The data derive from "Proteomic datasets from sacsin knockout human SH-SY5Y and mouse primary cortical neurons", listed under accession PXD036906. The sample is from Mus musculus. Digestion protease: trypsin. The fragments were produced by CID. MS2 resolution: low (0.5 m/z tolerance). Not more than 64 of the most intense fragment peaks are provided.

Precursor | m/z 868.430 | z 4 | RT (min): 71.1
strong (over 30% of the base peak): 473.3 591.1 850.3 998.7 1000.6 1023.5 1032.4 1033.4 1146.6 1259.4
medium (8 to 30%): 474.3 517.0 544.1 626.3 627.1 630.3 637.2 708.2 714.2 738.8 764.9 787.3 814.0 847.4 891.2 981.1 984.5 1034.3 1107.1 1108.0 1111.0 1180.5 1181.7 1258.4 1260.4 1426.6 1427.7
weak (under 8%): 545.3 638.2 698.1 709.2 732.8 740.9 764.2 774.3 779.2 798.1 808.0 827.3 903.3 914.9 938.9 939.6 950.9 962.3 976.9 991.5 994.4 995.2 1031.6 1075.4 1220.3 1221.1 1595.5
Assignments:
473.3,y2
474.3,y2 M+1
544.1,y3
545.3,y3 M+1
591.1,y11++
626.3,y12++
774.3,b6
787.3,y6
903.3,b7
938.9,y18++
1023.5,y20++
1032.4,b8
1075.4,b19++
1107.1,y22++
1111.0,b20++
1180.5,y11
1220.3,y24++
1258.4,b10
1426.6,b12
Putative peptide: [TMT6plex]-SEGAAEEQ[Deamidated]PEPAPAPEQEAAAPGPAAGGEAPK[TMT6plex], probability 0.85; anything else, probability 0.15
Species: Mus musculus
Order not fixed by the main ion series: S1-E6, P9-E10, P11-A12, P13-A14, P15-A19, P22-A26, G27-E29, P31-K32